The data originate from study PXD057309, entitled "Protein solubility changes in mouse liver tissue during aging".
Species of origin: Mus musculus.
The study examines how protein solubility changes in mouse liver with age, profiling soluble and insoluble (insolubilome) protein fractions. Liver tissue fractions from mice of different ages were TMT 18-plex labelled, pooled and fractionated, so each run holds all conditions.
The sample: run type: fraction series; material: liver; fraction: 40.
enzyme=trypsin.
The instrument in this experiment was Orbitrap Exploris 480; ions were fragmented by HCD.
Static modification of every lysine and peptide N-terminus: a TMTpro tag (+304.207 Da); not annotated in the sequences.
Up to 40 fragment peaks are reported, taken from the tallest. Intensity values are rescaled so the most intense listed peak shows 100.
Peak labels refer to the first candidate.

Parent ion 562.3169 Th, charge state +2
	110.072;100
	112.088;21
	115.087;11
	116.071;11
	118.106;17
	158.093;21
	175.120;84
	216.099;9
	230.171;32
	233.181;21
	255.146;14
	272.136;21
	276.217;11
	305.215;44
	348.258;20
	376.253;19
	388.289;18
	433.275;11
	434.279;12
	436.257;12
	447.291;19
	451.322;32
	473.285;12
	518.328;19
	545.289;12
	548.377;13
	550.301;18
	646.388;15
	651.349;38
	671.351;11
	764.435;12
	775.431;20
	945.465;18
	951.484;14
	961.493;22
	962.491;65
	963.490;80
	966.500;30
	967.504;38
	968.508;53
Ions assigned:
y_1 +R: 175.12
y_4 +LAN: 473.29
b_1 +M: 436.26
b_2 +N: 550.30
b_3 +T: 651.35
b_4 +L: 764.44
y_1-17: 158.09
y_2-17: 272.14
y_6-17: 671.35
Imm-R-17: 112.09
tag ion: 305.22
Proposed sequence: MNTLANR (confidence 98%)
Theoretical neutral mass: 1122.6140 Da
Intensity explained: 28%
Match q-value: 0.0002
Organism: Mus musculus
Precursor neutral mass: 1122.619 Da